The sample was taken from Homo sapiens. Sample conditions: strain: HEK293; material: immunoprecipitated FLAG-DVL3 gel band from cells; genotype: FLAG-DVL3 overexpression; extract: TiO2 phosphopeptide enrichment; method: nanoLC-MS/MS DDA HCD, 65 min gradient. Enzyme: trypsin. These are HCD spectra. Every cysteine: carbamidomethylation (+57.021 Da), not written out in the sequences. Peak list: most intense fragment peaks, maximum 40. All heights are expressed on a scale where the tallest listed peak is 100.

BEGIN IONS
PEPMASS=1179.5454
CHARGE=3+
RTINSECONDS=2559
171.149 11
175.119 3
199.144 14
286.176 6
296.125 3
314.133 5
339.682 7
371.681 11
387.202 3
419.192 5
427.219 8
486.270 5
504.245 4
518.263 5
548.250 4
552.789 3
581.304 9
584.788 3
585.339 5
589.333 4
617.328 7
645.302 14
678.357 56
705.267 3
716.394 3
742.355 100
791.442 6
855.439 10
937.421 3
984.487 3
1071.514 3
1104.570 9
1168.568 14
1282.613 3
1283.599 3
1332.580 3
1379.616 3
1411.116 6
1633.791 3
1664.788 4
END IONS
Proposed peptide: VVSW[+31.9898]LVSAEGSHPDPAPFCADNPSELPPPM[+15.9949]ER
Assignment confidence: toss-up
Measured neutral mass: 3535.614 Da
Explained peaks:
- 171.15: a2
- 175.12: y1
- 199.14: b2
- 286.18: b3
- 296.13: internal-PSE-H2O
- 314.13: internal-PSE
- 339.68: y6-CH4SO 2+
- 371.68: y6 2+
- 419.19: internal-SW[+31.9898]L
- 427.22: internal-PSEL
- 504.25: b4
- 518.26: internal-VSW[+31.9898]L
- 548.25: y4
- 552.79: y10-CH4SO 2+
- 581.30: y5-CH4SO
- 584.79: y10 2+
- 589.33: a5
- 617.33: b5
- 645.30: y5
- 678.36: y6-CH4SO
- 705.27: internal-PFCADN
- 716.39: b6
- 742.36: y6
- 791.44: y7-CH4SO
- 855.44: y7
- 984.49: y8
- 1071.51: y9
- 1104.57: y10-CH4SO
- 1168.57: y10
- 1282.61: y11
- 1332.58: b25-H2O 2+
- 1379.62: y12-H2O
- 1411.12: y26 2+
- 1664.79: b16